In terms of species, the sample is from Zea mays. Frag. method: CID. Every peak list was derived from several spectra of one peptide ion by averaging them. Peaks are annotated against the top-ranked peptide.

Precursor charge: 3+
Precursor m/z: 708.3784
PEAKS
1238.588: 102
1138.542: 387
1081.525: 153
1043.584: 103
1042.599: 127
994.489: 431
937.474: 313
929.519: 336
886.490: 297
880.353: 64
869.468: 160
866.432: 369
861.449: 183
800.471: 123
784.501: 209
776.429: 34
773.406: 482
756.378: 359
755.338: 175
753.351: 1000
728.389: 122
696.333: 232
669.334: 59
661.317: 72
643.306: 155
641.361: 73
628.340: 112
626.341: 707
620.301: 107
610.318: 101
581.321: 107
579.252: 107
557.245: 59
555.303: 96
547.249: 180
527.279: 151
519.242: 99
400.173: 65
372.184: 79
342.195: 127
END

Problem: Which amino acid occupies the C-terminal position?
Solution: Lysine, written K.

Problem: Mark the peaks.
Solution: y5 696.333 | y6 +G 753.351 | y7 +L 866.432 | y8 +A 937.474 | y9 +G 994.489 | y10 +S 1081.525 | y11 +G 1138.542 | b3 +LLD 342.195 | b5 +AN 527.279 | b6 +V 626.341 | b7 +F 773.406 | b8 +I 886.490 | b10 +VG 1042.599 | y12-H2O++ 610.318 | b7-NH3 756.378 | b8-NH3 869.468 | internal DANV 400.173

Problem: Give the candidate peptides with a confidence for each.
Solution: LLDANVFIVGSGALGC(+57.02)EFLK - 99%

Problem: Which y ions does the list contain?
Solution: y5, y6, y7, y8, y9, y10 and y11.

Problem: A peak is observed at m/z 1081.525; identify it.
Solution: mz=1081.525; ion=y10; description=the last 10 residues (SGALGCEFLK), charge 1+

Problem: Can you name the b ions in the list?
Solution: b3, b5, b6, b7, b8 and b10.

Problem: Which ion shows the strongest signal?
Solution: Identity of m/z 753.351: y6 - the last 6 residues (GCEFLK), charge 1+.